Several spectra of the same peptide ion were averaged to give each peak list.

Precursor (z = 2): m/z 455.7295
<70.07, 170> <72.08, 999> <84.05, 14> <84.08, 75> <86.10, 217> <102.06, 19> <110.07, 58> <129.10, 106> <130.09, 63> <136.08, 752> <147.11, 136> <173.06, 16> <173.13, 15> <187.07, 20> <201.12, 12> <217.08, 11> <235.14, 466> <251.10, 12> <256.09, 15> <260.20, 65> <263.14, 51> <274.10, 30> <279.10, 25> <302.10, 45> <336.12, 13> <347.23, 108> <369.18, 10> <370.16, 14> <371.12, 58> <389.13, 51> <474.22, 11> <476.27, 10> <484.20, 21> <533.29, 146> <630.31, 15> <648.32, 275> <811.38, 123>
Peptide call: VYDGESLK - 99%
Matched intensity: 92%
Backbone bonds with an ion: 7 of 7
From protein: Serine/threonine kinase YeaG (yeaG, P0ACY3)
Peaks accounted for:
72.08: imm. V
84.05: imm. E-H2O
84.08: imm. K-NH3
86.10: imm. L/I
102.06: imm. E
129.10: y(1)-H2O+
130.09: y(1)-NH3+
136.08: imm. Y
147.11: y(1)+
173.06: internal DG
173.13: internal SL-CO
187.07: internal GE
201.12: internal SL
217.08: internal ES
235.14: a(2)+
251.10: internal YD-CO
256.09: internal GES-H2O
260.20: y(2)+
263.14: b(2)+
274.10: internal GES
279.10: internal YD
302.10: internal DGE
336.12: internal YDG
347.23: y(3)+
389.13: internal DGES
476.27: y(4)+
533.29: y(5)+
630.31: y(6)-H2O+
648.32: y(6)+
811.38: y(7)+

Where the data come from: Derived from Escherichia coli. Fragmentation by HCD.